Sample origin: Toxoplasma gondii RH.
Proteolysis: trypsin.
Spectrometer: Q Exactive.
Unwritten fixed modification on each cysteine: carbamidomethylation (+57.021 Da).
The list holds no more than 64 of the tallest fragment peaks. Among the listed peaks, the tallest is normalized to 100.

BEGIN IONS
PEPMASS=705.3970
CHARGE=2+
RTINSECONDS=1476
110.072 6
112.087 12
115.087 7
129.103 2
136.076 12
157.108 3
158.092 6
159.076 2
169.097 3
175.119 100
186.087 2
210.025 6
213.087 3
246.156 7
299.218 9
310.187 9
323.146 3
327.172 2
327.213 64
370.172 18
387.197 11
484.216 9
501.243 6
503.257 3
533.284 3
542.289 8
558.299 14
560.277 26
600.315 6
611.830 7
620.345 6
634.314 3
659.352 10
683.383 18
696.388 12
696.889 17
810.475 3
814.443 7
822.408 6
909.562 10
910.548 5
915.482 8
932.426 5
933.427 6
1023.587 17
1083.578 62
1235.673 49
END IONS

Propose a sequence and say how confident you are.
LGRPATTLVNPDR
P(correct): 99%
Competing matches: none

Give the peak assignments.
R-NH3 immonium	112.087
y1-H2O	157.108
y1-NH3	158.092
internal PA	169.097
y1	175.119
internal PD	213.087
a3	299.218
b3-NH3	310.187
b3	327.213
y3-NH3	370.172
y3	387.197
y4-NH3	484.216
y4	501.243
y10-H2O²⁺	533.284
y10²⁺	542.289
y5	600.315
y11-NH3²⁺	611.830
y11²⁺	620.345
parent-H2O²⁺	696.388
parent-NH3²⁺	696.889
b8	810.475
y7	814.443
b9	909.562
y8	915.482
b10	1023.587
y10	1083.578
b12	1235.673

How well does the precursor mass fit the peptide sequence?
From the calculated m/z, 705.3966, an error of +0.6 ppm follows.

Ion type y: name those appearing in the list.
y1, y3, y4, y5, y7, y8, y10 and y11.